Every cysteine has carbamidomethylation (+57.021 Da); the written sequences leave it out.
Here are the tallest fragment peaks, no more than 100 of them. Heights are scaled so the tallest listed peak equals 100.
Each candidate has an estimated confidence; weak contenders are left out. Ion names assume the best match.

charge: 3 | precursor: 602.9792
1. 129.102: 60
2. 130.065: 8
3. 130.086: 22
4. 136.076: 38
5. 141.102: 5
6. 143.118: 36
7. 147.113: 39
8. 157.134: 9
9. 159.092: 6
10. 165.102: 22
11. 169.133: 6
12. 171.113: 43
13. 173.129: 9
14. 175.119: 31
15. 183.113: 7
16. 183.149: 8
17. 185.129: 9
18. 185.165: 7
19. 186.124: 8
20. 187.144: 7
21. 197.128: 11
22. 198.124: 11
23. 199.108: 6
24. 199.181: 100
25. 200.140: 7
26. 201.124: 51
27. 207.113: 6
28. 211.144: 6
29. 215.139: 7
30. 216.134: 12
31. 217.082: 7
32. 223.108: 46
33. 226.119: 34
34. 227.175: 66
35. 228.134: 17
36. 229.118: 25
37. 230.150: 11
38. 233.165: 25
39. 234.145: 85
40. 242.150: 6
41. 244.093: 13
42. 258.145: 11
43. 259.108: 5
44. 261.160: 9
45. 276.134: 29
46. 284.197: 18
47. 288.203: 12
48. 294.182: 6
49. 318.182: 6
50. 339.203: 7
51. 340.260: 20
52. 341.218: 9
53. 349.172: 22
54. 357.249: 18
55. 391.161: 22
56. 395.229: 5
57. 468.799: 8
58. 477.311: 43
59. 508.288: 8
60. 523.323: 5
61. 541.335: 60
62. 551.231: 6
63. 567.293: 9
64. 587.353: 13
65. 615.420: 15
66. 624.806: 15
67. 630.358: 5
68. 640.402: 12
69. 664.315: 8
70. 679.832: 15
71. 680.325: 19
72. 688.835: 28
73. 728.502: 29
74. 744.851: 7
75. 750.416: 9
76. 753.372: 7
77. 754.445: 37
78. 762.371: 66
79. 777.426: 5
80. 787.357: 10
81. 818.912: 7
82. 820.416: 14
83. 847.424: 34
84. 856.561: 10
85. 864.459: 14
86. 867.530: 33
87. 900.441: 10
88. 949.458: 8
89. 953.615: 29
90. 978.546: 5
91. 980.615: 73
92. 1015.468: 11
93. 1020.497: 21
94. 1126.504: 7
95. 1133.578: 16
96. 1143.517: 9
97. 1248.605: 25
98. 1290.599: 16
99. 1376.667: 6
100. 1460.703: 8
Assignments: 129.102: y1-H2O, 130.086: y1-NH3, 143.118: a2, 147.113: y1, 171.113: b2, 216.134: y2-H2O, 234.145: y2, 284.197: b3, 318.182: int GIF, 349.172: y3, 391.161: int FQD, 551.231: y5, 567.293: y10²⁺, 624.806: y11²⁺, 664.315: y6, 679.832: y12-H2O²⁺, 680.325: y12-NH3²⁺, 688.835: y12²⁺, 753.372: y13-H2O²⁺, 762.371: y13²⁺, 818.912: y14²⁺, 820.416: y7, 847.424: y15²⁺, 949.458: y8, 1020.497: y9, 1133.578: y10, 1248.605: y11, 1376.667: y12
Proposed peptide: IGIFQDLAERLSDDSK [99%]
PTMs: none
Explained intensity: 35%
Cleavages seen: 14 of 15
Observed mass: 1805.916 Da

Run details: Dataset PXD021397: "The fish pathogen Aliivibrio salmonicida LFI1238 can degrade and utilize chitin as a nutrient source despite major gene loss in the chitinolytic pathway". The sample originates from Aliivibrio salmonicida LFI1238. Sample details: strain: LFI1238; medium: minimal medium with 1% beta-chitin as sole carbon source; time: mid-exponential phase. Proteins were cut into peptides with trypsin. The instrument in this experiment was Q Exactive; ions were fragmented by HCD.